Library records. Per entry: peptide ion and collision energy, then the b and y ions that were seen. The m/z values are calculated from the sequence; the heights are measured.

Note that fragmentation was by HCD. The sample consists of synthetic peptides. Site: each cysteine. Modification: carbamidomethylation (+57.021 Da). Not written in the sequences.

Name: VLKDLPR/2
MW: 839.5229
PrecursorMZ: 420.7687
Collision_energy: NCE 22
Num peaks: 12
175.12 2 y1
213.16 25 b2
272.17 6 y2
314.69 84 y5²⁺
341.25 1 b3
371.23 51 y6²⁺
385.26 18 y3
456.28 7 b4
500.28 46 y4
569.37 2 b5
628.38 100 y5
741.46 13 y6

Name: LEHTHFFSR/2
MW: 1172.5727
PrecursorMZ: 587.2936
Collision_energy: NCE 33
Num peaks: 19
175.12 15 y1
243.13 10 b2
262.15 9 y2
347.18 4 y5²⁺
380.19 33 b3
397.70 10 y6²⁺
409.22 18 y3
456.72 1 b7²⁺
466.23 100 y7²⁺
481.24 11 b4
500.24 1 b8²⁺
530.75 28 y8²⁺
556.29 46 y4
618.30 5 b5
693.35 90 y5
765.37 4 b6
794.39 90 y6
931.45 33 y7
1060.50 5 y8

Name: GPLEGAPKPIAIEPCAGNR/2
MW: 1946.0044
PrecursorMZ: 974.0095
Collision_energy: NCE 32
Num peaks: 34
155.08 11 b2
175.12 6 y1
268.17 9 b3
346.18 3 y3
397.21 7 b4
417.22 3 y4
454.23 4 b5
525.27 24 b6
599.31 14 y11²⁺
622.32 3 b7
663.35 5 y12²⁺
674.30 59 y6
711.88 21 y13²⁺
747.40 3 y14²⁺
750.41 8 b8
775.91 14 y15²⁺
803.35 19 y7
840.43 9 y16²⁺
896.97 1 y17²⁺
916.43 13 y8
945.50 4 y18²⁺
960.55 6 b10
987.47 25 y9
1031.59 4 b11
1100.55 7 y10
1144.67 7 b12
1197.60 100 y11
1273.72 11 b13
1325.70 6 y12
1422.75 85 y13
1493.79 5 y14
1550.81 11 y15
1679.85 3 y16
1792.94 2 y17

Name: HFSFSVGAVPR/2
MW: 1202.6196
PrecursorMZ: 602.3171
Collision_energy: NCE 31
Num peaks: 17
175.12 3 y1
272.17 6 y2
285.13 61 b2
371.24 1 y3
372.17 4 b3
442.28 1 y4
499.30 13 y5
519.24 1 b4
598.37 5 y6
606.27 2 b5
685.40 14 y7
705.34 2 b6
762.36 2 b7
832.47 17 y8
919.50 100 y9
932.46 3 b9
1066.57 49 y10

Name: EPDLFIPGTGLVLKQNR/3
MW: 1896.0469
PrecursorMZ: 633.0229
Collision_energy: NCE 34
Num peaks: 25
175.12 7 y1
227.10 1 b2
289.16 2 y2
329.70 1 y5²⁺
342.13 1 b3
417.22 6 y3
435.78 1 y7²⁺
455.21 1 b4
464.29 2 y8²⁺
514.81 5 y9²⁺
543.32 6 y10²⁺
545.32 10 y4
591.85 100 y11²⁺
602.28 1 b5
648.39 19 y12²⁺
658.40 16 y5
715.37 1 b6
721.93 2 y13²⁺
757.47 12 y6
804.95 2 b15²⁺
870.55 3 y7
927.57 6 y8
1028.62 2 y9
1085.64 5 y10
1182.70 11 y11

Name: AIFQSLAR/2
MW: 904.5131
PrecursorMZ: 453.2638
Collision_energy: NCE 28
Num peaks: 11
175.12 9 y1
185.13 29 b2
246.16 7 y2
287.67 3 y5²⁺
332.20 3 b3
359.24 4 y3
361.20 28 y6²⁺
417.75 3 y7²⁺
446.27 44 y4
574.33 39 y5
721.40 100 y6

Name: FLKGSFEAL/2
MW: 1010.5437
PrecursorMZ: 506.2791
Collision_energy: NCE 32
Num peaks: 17
132.10 100 y1
203.14 60 y2
261.16 9 b2
332.18 1 y3
340.69 2 b6²⁺
376.20 1 y7²⁺
389.25 3 b3
405.21 10 b7²⁺
440.73 1 b8²⁺
446.28 4 b4
533.31 9 b5
623.30 1 y6
680.38 23 b6
751.40 23 y7
809.42 38 b7
864.48 3 y8
880.46 18 b8

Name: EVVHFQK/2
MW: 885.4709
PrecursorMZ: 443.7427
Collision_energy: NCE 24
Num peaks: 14
147.11 46 y1
229.12 58 b2
275.17 14 y2
280.15 51 y4²⁺
328.19 4 b3
329.69 61 y5²⁺
379.22 21 y6²⁺
422.24 71 y3
465.25 13 b4
559.30 86 y4
612.31 8 b5
658.37 100 y5
740.37 17 b6
757.44 4 y6

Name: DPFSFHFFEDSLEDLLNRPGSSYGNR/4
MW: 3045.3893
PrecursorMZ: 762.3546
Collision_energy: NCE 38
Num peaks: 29
175.12 43 y1
213.09 22 b2
346.18 7 y3
360.16 8 b3
366.16 5 b6²⁺
419.20 5 y8²⁺
447.19 7 b4
497.25 7 y9²⁺
509.25 6 y4
554.27 28 y10²⁺
577.75 7 b9²⁺
610.81 49 y11²⁺
667.35 100 y12²⁺
724.87 72 y13²⁺
731.31 14 b6
740.33 10 y7
789.39 75 y14²⁺
837.38 68 y8
845.93 16 y15²⁺
878.38 12 b7
889.45 25 y16²⁺
946.96 16 y17²⁺
1011.48 12 y18²⁺
1025.45 5 b8
1085.01 17 y19²⁺
1154.49 9 b9
1158.55 10 y20²⁺
1269.52 5 b10
1356.55 7 b11

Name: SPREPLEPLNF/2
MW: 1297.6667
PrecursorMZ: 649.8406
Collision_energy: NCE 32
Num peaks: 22
166.09 10 y1
185.09 2 b2
280.13 29 y2
284.15 2 b5²⁺
340.69 2 b6²⁺
341.19 5 b3
393.21 2 y3
405.21 7 b7²⁺
453.74 28 b8²⁺
470.24 10 b4
490.27 19 y4
510.28 3 b9²⁺
567.29 4 b5
567.30 4 b10²⁺
619.31 1 y5
680.37 20 b6
809.42 100 b7
829.45 1 y7
906.47 2 b8
1019.55 23 b9
1114.59 1 y9
1133.59 3 b10

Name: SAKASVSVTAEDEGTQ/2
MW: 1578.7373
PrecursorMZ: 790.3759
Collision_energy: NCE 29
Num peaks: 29
147.08 100 y1
159.08 8 b2
248.12 41 y2
287.17 7 b3
305.15 23 y3
358.21 21 b4
416.23 3 b9²⁺
434.19 11 y4
445.24 14 b5
544.31 43 b6
549.22 13 y5
573.79 8 b12²⁺
631.34 15 b7
638.31 5 b13²⁺
666.82 2 b14²⁺
678.26 9 y6
717.34 8 b15²⁺
730.41 35 b8
749.29 10 y7
831.46 18 b9
850.34 17 y8
902.49 16 b10
949.41 3 y9
1031.54 19 b11
1036.44 4 y10
1146.56 22 b12
1275.61 22 b13
1332.63 12 b14
1433.68 15 b15

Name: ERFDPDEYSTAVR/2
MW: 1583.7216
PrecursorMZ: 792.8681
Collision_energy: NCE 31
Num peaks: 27
175.12 17 y1
274.19 2 y2
286.15 6 b2
345.22 2 y3
433.22 2 b3
445.19 1 b7²⁺
446.27 2 y4
519.25 3 y9²⁺
526.72 2 b8²⁺
533.30 3 y5
548.25 100 b4
570.24 1 b9²⁺
576.76 1 y10²⁺
696.37 9 y6
728.35 22 y12²⁺
760.33 17 b6
825.41 25 y7
889.37 7 b7
940.44 2 y8
1037.49 88 y9
1052.43 2 b8
1139.46 1 b9
1152.52 3 y10
1240.51 1 b10
1299.59 6 y11
1311.55 3 b11
1410.62 4 b12